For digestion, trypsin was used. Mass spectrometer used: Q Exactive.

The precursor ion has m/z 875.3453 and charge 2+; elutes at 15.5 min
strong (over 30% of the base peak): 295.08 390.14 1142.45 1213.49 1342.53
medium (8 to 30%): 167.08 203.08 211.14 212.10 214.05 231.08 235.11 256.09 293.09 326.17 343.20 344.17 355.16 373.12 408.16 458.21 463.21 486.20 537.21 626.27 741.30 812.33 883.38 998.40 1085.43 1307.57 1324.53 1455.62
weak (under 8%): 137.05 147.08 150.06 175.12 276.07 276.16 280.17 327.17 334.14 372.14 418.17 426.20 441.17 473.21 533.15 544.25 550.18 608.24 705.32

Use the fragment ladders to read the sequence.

The precursor m/z of 875.3453 at charge 2+ translates to a neutral mass of 1748.676 Da.

From the C-terminus, the y series, with water plus one proton (19.018) as its origin:
y1 175.12: +156.10 = R
y3 463.21: +288.09 = a gap that fits C(+57.02) + Q (order open)
y4 626.27: +163.06 = Y
y5 741.30: +115.03 = D
y6 812.33: +71.03 = A
y7 883.38: +71.05 = A
y8 998.40: +115.02 = D
y9 1085.43: +87.03 = S
y10 1142.45: +57.02 = G
y11 1213.49: +71.04 = A
y12 1342.53: +129.04 = E
y13 1455.62: +113.09 = L/I
Intact peptide (MH+) less the final y ion: 294.06 = a gap consistent with M(+15.99) + M(+15.99)

b ladder from the N-terminus, baseline proton = 1.007:
b2 295.08: +294.07 = a gap consistent with M(+15.99) + M(+15.99)
b3 408.16: +113.08 = L/I
b4 537.21: +129.05 = E
b5 608.24: +71.03 = A

Reading, N- to C-terminus: [gap 294.07]LEAGSDAADY[gap 288.09]R (unresolved stretches are given as masses). Each L may be isoleucine.

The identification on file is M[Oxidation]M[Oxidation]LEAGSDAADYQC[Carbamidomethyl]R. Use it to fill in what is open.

Gap 294.07 -> M[Oxidation]M[Oxidation] (294.071)
Gap 288.09 -> QC[Carbamidomethyl] (288.089)
The whole peptide comes to 1748.680 Da, against 1748.676 measured.

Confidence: high
Explained peaks: y1 (175.12), b2-CH4SO (231.08), b2 (295.08), b3-CH4SO (344.17), b3 (408.16), y3 (463.21), b4-CH4SO (473.21), b4 (537.21), b5 (608.24), y4 (626.27), y5 (741.30), y6 (812.33), y7 (883.38), y8 (998.40), y9 (1085.43), y10 (1142.45), y11 (1213.49), y12-H2O (1324.53), y12 (1342.53), y13 (1455.62)